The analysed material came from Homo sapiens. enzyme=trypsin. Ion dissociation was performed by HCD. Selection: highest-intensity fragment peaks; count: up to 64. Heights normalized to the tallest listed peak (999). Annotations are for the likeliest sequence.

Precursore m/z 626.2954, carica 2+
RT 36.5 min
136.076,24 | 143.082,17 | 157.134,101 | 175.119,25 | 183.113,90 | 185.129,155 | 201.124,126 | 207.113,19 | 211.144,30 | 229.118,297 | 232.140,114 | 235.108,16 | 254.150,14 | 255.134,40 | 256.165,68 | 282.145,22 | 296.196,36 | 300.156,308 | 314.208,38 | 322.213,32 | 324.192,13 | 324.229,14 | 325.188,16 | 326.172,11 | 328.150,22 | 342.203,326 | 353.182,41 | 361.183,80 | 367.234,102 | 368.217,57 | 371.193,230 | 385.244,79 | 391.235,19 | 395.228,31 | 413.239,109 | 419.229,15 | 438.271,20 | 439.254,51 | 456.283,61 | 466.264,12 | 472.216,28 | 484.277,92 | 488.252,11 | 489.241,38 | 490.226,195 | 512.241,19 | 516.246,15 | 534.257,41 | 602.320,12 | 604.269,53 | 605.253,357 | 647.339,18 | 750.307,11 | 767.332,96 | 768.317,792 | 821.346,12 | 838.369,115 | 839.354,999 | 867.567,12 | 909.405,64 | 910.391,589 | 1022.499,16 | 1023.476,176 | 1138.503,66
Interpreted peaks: 136.076 (imm. Y); 143.082 (int AA); 157.134 (int LA-28); 175.119 (y1); 185.129 (int LA); 201.124 (a2); 207.113 (int AY-28); 229.118 (b2); 232.140 (y2); 235.108 (int AY); 256.165 (int LAA); 300.156 (int DLA); 314.208 (a3); 324.192 (b3-18); 342.203 (b3); 361.183 (y3); 371.193 (int DLAA); 385.244 (a4); 395.228 (b4-18); 413.239 (b4); 419.229 (int LAAY); 456.283 (a5); 466.264 (b5-18); 472.216 (y4-18); 484.277 (b5); 490.226 (y4); 512.241 (y9^2); 605.253 (y5); 647.339 (b6); 750.307 (y6-18); 768.317 (y6); 821.346 (y7-18); 839.354 (y7); 910.391 (y8); 1023.476 (y9); 1138.503 (y10)
Proposed peptides:
* LDLAAYDQ[Deamidated]EGR	99%
Modifications: deamidation on Q8
Molecular formula: C53H82N14O21
Calculated monoisotopic mass: 1250.5779 Da
Precursor mass error: -1.3 ppm
Bonds covered: 10 of 10
Protein match: Nuclear pore membrane glycoprotein 210 (NUP210, Q8TEM1)
Protein positions: 787-797
Order taken from the database: none